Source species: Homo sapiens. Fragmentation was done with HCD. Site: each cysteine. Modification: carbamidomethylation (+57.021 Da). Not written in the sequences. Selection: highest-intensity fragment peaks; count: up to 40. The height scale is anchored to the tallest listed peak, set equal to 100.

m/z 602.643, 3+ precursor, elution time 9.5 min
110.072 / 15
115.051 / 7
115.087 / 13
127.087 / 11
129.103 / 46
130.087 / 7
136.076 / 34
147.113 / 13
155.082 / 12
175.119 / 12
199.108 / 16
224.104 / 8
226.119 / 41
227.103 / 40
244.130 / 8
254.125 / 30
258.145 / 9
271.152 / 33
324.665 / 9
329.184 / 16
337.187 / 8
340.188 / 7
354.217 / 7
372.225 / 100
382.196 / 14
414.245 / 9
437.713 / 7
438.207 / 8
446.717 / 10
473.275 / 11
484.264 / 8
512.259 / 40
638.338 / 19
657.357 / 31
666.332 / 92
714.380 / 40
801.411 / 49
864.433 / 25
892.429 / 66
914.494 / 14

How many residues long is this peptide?
Its length is 18 residues.

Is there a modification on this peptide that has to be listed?
Nope.

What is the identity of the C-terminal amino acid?
Lysine [K].

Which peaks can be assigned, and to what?
y1 at 147.113, y3 at 372.225, y4 at 473.275, y6 at 657.357, y6 2+ at 329.184, y7 at 714.380, y8 at 801.411, y9 at 914.494, b2 at 271.152, b5 at 512.259, b7 at 666.332, b8 2+ at 382.196, b9 at 892.429, b9 2+ at 446.717, y1-H2O at 129.103, y1-NH3 at 130.087, y2-NH3 at 258.145, y3-H2O at 354.217, b2-NH3 at 254.125, b4-NH3 at 438.207, b7-H2O 2+ at 324.665, b9-H2O 2+ at 437.713, a5 at 484.264, a7 at 638.338, a9 at 864.433, int(GP-CO) at 127.087, int(GP) at 155.082, int(TP) at 199.108, int(PQ) at 226.119, int(PE) at 227.103, int(PEL) at 340.188

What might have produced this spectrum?
NRPSGPGPELSGPSTPQK
Certainty: very high
Next best: -

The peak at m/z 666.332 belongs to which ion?
Ion b7 is the peak at m/z 666.332: the first 7 residues (NRPSGPG), charge 1+.